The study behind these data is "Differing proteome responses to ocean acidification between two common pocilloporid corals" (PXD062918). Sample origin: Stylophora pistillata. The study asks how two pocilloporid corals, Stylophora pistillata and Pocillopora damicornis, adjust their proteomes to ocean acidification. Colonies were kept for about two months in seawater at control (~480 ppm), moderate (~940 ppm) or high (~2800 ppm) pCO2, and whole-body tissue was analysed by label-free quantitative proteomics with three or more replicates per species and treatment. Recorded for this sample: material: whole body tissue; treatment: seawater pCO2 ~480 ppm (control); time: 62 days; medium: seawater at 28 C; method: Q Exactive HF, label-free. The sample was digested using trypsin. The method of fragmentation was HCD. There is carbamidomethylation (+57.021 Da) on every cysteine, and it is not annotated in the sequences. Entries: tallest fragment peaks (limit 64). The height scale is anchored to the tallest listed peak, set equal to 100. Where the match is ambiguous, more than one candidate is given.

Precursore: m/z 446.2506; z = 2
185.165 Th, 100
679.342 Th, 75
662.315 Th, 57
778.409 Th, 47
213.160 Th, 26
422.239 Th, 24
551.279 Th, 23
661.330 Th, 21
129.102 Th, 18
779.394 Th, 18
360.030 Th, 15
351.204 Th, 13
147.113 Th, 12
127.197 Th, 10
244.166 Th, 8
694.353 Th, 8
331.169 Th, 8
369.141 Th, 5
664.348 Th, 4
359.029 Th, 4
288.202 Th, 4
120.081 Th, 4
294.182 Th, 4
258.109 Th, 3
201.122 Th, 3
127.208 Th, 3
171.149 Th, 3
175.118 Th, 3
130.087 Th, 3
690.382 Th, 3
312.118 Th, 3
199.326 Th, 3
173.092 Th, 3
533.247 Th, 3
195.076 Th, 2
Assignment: IVQEAGFK, probability 99%
Molecular formula: C41H66N10O12 | Monoisotopic mass: 890.4862 Da | Bonds covered: 7 of 7 | Protein match: phosphoenolpyruvate mutase (3, A0A2B4SAQ4) | Organism: Stylophora pistillata | Residues the ladder does not order: none
Peak labels:
ion	m/z
immonium F	120.081
y1-H2O	129.102
y1-NH3	130.087
y1	147.113
a2	185.165
b2	213.160
internal-QE	258.109
y2	294.182
y6-H2O 2+	331.169
y3	351.204
y4	422.239
y5	551.279
y6-H2O	661.330
y6-NH3	662.315
y6	679.342
y7	778.409